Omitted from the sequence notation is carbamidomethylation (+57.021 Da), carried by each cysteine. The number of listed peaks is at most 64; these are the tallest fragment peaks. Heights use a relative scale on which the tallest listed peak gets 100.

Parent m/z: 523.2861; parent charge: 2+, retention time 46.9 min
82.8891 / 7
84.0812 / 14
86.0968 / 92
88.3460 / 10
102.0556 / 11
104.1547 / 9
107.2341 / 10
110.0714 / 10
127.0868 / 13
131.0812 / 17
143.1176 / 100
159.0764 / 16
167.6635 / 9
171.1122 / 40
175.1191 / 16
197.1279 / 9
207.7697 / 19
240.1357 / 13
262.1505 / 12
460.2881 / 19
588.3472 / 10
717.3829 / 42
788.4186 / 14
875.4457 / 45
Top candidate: GLSAEQVVSR
Confidence: 99%
Elemental formula: C43H76N14O16
Calculated monoisotopic mass: 1044.5564 Da
Error: +1.2 ppm
Explained intensity: 80%
Bonds covered: 7 of 9
Precursor neutral mass: 1044.558 Da
Fragment ions: 175.1191 (y1) | 262.1505 (y2) | 460.2881 (y4) | 588.3472 (y5) | 717.3829 (y6) | 788.4186 (y7) | 875.4457 (y8) | 171.1122 (b2) | 240.1357 (b3-H2O) | 143.1176 (a2) | 131.0812 (SA-CO internal) | 159.0764 (SA internal) | 86.0968 (L/I immonium) | 102.0556 (E immonium)

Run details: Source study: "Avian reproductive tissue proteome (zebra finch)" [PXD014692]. The sample was obtained from Taeniopygia guttata. The study characterises the germline-restricted chromosome (GRC) of the zebra finch and tests whether GRC-linked gene paralogs are translated. Testes from seven males and ovaries from two females were analysed by gel-fractionated shotgun proteomics, searching for peptides specific to GRC-linked versus autosomal paralogs. Gonads dounced in RIPA buffer, 150 µg protein run on NuPAGE gel, 4 molecular-weight fractions per sample, in-gel trypsin digestion, StageTip desalting; EASY-nLC 1200 C18 215-min gradient, Q Exactive HF Top20 DDA, MaxQuant LFQ. Sample conditions: run type: fraction series; extract: RIPA buffer protein extract, SDS-PAGE in-gel tryptic digest. Peptides were produced with trypsin as the protease. Precursors were fragmented using HCD.